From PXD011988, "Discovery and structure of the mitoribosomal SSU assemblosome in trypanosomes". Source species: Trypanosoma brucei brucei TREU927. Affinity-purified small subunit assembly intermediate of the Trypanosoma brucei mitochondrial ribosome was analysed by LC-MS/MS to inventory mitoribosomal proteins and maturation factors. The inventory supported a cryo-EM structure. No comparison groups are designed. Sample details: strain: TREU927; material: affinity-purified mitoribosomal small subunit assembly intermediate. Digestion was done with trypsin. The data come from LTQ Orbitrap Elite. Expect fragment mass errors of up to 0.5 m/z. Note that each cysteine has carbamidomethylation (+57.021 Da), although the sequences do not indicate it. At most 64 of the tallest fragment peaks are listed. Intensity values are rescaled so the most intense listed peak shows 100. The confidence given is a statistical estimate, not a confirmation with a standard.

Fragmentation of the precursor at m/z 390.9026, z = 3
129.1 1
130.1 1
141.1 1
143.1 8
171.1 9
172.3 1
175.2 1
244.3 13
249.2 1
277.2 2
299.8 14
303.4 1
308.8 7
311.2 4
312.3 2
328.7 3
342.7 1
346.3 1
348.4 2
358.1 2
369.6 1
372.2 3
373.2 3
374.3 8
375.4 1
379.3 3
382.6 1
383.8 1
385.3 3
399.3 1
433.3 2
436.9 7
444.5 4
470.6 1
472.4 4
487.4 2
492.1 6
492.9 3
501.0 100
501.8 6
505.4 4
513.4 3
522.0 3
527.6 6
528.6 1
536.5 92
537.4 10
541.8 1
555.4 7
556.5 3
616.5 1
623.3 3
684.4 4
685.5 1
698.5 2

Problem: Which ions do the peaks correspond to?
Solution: 374.3: y_3 +ARK, 244.3: y_4^2 +L, 308.8: y_5^2 +E, 444.5: y_7^2 +RD, 501.0: y_8^2 +L, 536.5: y_9^2 +A, 171.1: b_2 +VA, 555.4: b_5 +LRD, 684.4: b_6 +E, 299.8: y_5-H2O^2, 143.1: a_2, 375.4: y_3 13C, 556.5: b_5 13C, 685.5: b_6 13C

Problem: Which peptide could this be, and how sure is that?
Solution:
1. VALRDELARK - near certain, 99%

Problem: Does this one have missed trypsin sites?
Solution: Missed after R4 and R9; count 2.

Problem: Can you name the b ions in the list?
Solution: b2, b5 and b6.